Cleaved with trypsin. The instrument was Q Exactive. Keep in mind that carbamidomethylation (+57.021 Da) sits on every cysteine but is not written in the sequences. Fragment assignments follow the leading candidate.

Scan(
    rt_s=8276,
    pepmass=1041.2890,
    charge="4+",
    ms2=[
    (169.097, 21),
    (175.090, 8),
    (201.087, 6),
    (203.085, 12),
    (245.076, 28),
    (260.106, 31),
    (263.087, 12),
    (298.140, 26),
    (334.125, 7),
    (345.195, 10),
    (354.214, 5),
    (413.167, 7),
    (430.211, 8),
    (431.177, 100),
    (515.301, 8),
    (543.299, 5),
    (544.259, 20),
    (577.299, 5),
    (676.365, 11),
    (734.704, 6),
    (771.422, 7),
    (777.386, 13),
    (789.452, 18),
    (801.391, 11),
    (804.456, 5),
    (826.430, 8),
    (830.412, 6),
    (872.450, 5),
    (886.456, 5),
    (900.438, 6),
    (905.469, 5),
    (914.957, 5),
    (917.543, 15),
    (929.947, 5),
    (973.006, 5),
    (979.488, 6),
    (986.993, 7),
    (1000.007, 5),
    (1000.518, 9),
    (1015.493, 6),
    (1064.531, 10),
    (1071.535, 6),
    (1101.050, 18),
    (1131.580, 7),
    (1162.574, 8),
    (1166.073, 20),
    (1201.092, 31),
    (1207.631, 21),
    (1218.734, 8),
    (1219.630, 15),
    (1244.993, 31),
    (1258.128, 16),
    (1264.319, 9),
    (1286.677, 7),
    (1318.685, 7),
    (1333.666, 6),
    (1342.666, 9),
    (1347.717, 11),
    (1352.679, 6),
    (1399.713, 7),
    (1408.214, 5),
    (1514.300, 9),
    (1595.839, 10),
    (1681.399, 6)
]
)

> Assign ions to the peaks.
169.097: internal-PA, 175.090: a2, 201.087: internal-EA, 203.085: b2, 245.076: y2-H2O, 260.106: b3, 263.087: y2, 298.140: internal-PAE, 334.125: y3, 413.167: y4-H2O, 430.211: b5, 431.177: y4, 515.301: a6, 543.299: b6, 544.259: y5, 771.422: y7, 777.386: b21 3+, 826.430: b15 2+, 872.450: b24 3+, 886.456: y8, 900.438: b9, 905.469: b17 2+, 973.006: y18-NH3 2+, 986.993: b18 2+, 1101.050: b20 2+, 1162.574: b11, 1201.092: b22 2+, 1219.630: y11, 1244.993: y33 3+, 1318.685: b12, 1342.666: b25-H2O 2+, 1347.717: y12, 1399.713: b26-NH3 2+, 1408.214: b26 2+

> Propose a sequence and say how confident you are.
MAGLGLYGHYVRPHVGTYLDEAITSIKGYLDKVLPAED
Confidence: 99%
Also possible: nothing close